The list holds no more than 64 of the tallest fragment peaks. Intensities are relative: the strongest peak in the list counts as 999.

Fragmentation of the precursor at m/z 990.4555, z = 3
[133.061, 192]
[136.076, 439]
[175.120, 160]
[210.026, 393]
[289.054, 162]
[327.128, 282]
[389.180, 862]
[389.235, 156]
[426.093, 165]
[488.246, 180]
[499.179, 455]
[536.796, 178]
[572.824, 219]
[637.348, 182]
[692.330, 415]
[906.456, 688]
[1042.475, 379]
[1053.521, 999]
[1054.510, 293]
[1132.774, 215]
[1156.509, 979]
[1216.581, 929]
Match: MDRPEWGAVNPDNGDVYFTLTNNTSR
Confidence: 0.90
Other candidates: none
Elemental formula: C127H189N37O44S
Calculated mass: 2968.3410 Da
Backbone bonds with an ion: 7 of 25
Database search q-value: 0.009
Residues whose order the peaks leave open: M1-V9, P11-V16, T19-L20, T21-S25
Peak annotations:
[133.061, 192] <none>
[136.076, 439] <immonium Y>
[175.120, 160] <y1>
[210.026, 393] <none>
[289.054, 162] <none>
[327.128, 282] <internal-NPD>
[389.180, 862] <none>
[389.235, 156] <none>
[426.093, 165] <none>
[488.246, 180] <none>
[499.179, 455] <none>
[536.796, 178] <none>
[572.824, 219] <none>
[637.348, 182] <none>
[692.330, 415] <y6>
[906.456, 688] <y8>
[1042.475, 379] <b9>
[1053.521, 999] <y9>
[1054.510, 293] <none>
[1132.774, 215] <none>
[1156.509, 979] <b10>
[1216.581, 929] <y10>

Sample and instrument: The enzyme used for digestion was trypsin. Instrument: Orbitrap Fusion. Fragment m/z values are singly charged equivalents where a charge could be assigned, and as recorded otherwise.